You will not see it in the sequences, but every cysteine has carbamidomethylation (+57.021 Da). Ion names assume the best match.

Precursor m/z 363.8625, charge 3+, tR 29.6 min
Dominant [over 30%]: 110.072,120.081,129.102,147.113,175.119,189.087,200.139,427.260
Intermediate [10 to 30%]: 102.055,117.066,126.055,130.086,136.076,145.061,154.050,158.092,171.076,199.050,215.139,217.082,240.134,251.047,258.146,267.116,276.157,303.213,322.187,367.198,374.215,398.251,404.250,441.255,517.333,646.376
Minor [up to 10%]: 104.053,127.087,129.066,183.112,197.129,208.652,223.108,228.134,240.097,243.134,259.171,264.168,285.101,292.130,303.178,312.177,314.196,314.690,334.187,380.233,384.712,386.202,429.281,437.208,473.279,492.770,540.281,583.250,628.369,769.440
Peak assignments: E immonium (102.055); y1-H2O (129.102); y1-NH3 (130.086); y1 (147.113); a2 (189.087); b2 (217.082); y2-H2O (258.146); y4++ (259.171); y2 (276.157); y5-H2O++ (314.690); y6++ (380.233); y3 (404.250); y8-H2O++ (492.770); y4 (517.333); y5-H2O (628.369); y5 (646.376)
Matches:
  SENLELKEK (90%)
Modified residues: none; Molecular formula: C46H80N12O18; Calculated mass: 1088.5714 Da; Precursor error: -5.2 ppm; Explained intensity: 36%; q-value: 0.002; Source protein: Centromere-associated protein E (Cenpe, Q6RT24); Residues: 649-657; Neutral mass: 1088.566 Da

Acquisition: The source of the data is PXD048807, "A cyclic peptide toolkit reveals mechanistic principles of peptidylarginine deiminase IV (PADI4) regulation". Organism(s): Mus musculus. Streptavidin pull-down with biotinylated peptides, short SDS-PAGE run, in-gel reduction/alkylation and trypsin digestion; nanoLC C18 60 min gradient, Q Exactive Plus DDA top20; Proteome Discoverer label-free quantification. Experimental condition: strain: E14 mouse embryonic stem cells; material: cell lysate; genotype: stable expression of human PADI4; extract: cyclic peptide pull-down. The digestion used trypsin. Method used for fragmentation: HCD.